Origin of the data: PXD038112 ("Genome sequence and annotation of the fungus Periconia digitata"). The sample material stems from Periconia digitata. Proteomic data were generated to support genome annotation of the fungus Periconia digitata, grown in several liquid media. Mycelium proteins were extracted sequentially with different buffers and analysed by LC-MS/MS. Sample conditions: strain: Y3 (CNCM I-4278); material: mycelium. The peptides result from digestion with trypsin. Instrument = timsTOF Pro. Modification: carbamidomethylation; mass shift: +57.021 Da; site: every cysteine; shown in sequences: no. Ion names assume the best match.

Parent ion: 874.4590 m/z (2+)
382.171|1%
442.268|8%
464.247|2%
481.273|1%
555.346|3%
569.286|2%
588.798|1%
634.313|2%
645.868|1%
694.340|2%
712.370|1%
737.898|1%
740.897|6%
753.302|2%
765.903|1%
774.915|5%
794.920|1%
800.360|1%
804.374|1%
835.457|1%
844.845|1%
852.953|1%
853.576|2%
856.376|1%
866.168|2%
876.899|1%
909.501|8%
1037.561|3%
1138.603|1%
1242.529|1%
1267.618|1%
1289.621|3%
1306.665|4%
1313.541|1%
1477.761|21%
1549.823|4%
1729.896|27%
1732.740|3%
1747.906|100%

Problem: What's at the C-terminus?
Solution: Lysine, written K.

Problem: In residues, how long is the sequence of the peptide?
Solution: The peptide has 16 residues.

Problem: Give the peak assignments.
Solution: 442.27 = y4 | 555.35 = y5 | 909.50 = y8 | 1037.56 = y9 | 1138.60 = y10 | 1477.76 = y13 | 774.92 = y14(2+) | 481.27 = b5 | 1306.67 = b12 | 765.90 = y14-18(2+) | 464.25 = b5-17 | 694.34 = b7-17 | 1289.62 = b12-17 | 1747.91 = precursor

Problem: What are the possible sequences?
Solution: QAAPIETQPQEIPTPK
How sure: 99%

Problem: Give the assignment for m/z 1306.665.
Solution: m/z 1306.665 represents b12, namely the first 12 residues (QAAPIETQPQEI), charge 1+.

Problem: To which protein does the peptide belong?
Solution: RNA polymerase II degradation factor 1 (PDIGIT_LOCUS13445, A0A9W4UQK3), residues 462 to 477.